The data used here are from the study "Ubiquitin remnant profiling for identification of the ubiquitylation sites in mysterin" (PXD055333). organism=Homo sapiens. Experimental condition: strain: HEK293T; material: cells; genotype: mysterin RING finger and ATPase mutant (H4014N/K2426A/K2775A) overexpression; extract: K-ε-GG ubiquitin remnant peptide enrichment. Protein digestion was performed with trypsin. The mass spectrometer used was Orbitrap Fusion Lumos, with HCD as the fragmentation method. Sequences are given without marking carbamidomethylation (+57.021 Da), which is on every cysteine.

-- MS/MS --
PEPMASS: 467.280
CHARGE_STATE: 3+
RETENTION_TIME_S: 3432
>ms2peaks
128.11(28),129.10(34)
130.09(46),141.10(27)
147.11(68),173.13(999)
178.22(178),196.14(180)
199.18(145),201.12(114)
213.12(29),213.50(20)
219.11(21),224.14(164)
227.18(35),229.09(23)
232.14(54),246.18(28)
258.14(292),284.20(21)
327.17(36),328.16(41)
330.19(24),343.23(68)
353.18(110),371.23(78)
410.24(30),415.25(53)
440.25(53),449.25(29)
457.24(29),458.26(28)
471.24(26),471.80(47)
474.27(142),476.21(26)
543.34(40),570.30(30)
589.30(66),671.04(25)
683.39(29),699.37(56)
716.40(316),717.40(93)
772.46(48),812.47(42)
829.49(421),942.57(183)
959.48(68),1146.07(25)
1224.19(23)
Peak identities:
  129.10 y1-H2O+
  130.09 y1-NH3+
  147.11 y1+
  173.13 a2+
  199.18 int. LI-CO
  201.12 b2+
  227.18 int. LI
  229.09 int. NN
  246.18 y2+
  258.14 int. LSG
  284.20 int. GLI
  327.17 b4-H2O+
  328.16 int. NNV
  371.23 int. LSGL
  415.25 y6++
  440.25 b5-H2O+
  457.24 y4-NH3+
  458.26 b5+
  471.80 y7++
  474.27 y4+
  570.30 int. K[+114.0429]NNV
  699.37 y5-NH3+
  716.40 y5+
  812.47 y6-NH3+
  829.49 y6+
  942.57 y7+
Best hit: SLSGLILK[+114.0429]NNVK, 99%
PTMs: a diglycine remnant of ubiquitin on K8 | Monoisotopic mass: 1398.8195 Da | Explained intensity: 70% | Cleavages seen: 7 of 11 | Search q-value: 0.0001 | Order taken from the database: S1-L2, S3-L5